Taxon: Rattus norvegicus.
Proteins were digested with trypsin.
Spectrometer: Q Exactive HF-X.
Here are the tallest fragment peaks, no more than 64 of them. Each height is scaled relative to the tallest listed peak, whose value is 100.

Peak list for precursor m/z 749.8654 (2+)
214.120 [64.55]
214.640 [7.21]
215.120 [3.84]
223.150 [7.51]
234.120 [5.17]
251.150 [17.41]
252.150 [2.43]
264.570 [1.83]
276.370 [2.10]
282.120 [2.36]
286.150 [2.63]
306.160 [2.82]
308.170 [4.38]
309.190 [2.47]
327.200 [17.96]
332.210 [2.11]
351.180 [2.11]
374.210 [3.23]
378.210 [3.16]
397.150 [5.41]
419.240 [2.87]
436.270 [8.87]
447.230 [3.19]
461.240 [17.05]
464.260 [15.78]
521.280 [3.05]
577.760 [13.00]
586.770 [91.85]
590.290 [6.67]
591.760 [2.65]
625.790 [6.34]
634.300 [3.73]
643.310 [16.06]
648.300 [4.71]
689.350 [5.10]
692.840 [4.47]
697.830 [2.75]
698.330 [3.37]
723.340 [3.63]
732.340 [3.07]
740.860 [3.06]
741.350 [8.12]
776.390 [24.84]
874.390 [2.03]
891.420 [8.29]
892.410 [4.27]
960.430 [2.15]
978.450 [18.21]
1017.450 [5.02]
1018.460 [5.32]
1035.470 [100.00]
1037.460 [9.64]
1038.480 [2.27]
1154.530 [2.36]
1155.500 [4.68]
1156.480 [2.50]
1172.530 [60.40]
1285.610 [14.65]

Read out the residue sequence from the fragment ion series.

The uncharged mass of the precursor at m/z 749.8654 (2+) is 1497.716 Da.

y ions, from the C-terminus, starting at water plus a proton (19.018):
y ion 374.210: +355.192 = an unread stretch
y ion 461.240: +87.030 = S
y ion 590.290: +129.050 = E
y ion 689.350: +99.060 = V
y ion 776.390: +87.040 = S
y ion 891.420: +115.030 = D
y ion 978.450: +87.030 = S
y ion 1035.470: +57.020 = G
y ion 1172.530: +137.060 = H
y ion 1285.610: +113.080 = L/I
Last y ion to whole peptide (MH+): 213.11 = possibly G + R, or N + V (order not shown)

Series: b; read from: N-terminus; start: a proton (1.007):
b2 214.120: +213.113 = possibly G + R, or N + V (order not shown)
b3 327.200: +113.080 = L/I
b4 464.260: +137.060 = H
b5 521.280: +57.020 = G
b7 723.340: +202.060 = possibly A + M, or C + V, or D + S (order not shown)
b ion 1038.480: +315.140 = possibly E + W (order not shown)

From these steps alone: <213.113>LHGSDSVES<355.192>. Any L could be I.

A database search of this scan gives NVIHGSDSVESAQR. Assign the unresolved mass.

NV accounts for the 213.113 gap (calc. 213.111).
AQR accounts for the 355.192 gap (calc. 355.197).
Peptide mass: 1497.717 Da (calculated).

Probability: 0.99
Fragment ions: [(374.210, "y3+"), (461.240, "y4+"), (590.290, "y5+"), (689.350, "y6+"), (776.390, "y7+"), (891.420, "y8+"), (978.450, "y9+"), (1035.470, "y10+"), (1172.530, "y11+"), (586.770, "y11++"), (1285.610, "y12+"), (643.310, "y12++"), (692.840, "y13++"), (214.120, "b2+"), (327.200, "b3+"), (464.260, "b4+"), (521.280, "b5+"), (723.340, "b7+"), (1038.480, "b10+"), (286.150, "y2-NH3+"), (874.390, "y8-NH3+"), (960.430, "y9-H2O+"), (1017.450, "y10-H2O+"), (1018.460, "y10-NH3+"), (1154.530, "y11-H2O+"), (1155.500, "y11-NH3+"), (577.760, "y11-H2O++"), (634.300, "y12-H2O++"), (309.190, "b3-H2O+"), (447.230, "b4-NH3+"), (892.410, "b9-NH3+"), (740.860, "precursor-H2O++"), (741.350, "precursor-NH3++"), (251.150, "internal-IH"), (282.120, "internal-HGS"), (308.170, "internal-IHG")]